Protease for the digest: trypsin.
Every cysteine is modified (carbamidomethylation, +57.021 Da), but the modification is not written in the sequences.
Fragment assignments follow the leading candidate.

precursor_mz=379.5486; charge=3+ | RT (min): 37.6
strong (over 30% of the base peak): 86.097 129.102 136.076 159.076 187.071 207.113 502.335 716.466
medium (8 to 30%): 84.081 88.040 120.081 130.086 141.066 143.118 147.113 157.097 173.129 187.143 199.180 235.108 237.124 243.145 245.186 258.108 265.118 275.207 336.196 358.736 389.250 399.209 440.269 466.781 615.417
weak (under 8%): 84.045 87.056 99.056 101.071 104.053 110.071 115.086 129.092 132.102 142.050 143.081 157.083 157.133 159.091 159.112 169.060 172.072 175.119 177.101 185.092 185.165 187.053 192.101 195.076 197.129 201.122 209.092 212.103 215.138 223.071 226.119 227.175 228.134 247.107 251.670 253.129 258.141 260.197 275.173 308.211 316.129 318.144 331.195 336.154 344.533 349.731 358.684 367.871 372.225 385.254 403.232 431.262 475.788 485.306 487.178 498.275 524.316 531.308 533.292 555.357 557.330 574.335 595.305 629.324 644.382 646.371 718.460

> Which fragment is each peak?
84.081: imm K-NH3
86.097: imm L/I
87.056: imm N
88.040: a1
115.086: internal AA-CO
129.102: y1-H2O
130.086: y1-NH3
136.076: imm Y
143.081: internal AA
147.113: y1
159.076: a2
169.060: b2-H2O
187.071: b2
187.143: internal TI-CO
197.129: internal TI-H2O
199.180: internal II-CO
207.113: internal AY-CO
215.138: internal TI
227.175: internal II
228.134: internal IN
235.108: internal AY
237.124: internal YT-CO
243.145: internal NK
247.107: internal YT-H2O
251.670: y4++
258.108: b3
265.118: internal YT
275.207: y2
308.211: y5++
318.144: internal AYT-H2O
336.154: internal AYT
349.731: y6-H2O++
358.736: y6++
372.225: y3-NH3
389.250: y3
431.262: y7-H2O++
440.269: y7++
466.781: y8-H2O++
475.788: y8++
485.306: y4-NH3
502.335: y4
615.417: y5
716.466: y6

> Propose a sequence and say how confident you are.
DAAYTIINKK, probability 99%

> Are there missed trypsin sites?
Yes: after K9 (1 in all).

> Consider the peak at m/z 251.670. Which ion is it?
It is y4++ at m/z 251.670: the last 4 residues (INKK), charge 2+.

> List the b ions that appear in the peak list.
b2 and b3.

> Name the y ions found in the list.
y1, y2, y3, y4, y5, y6, y7 and y8.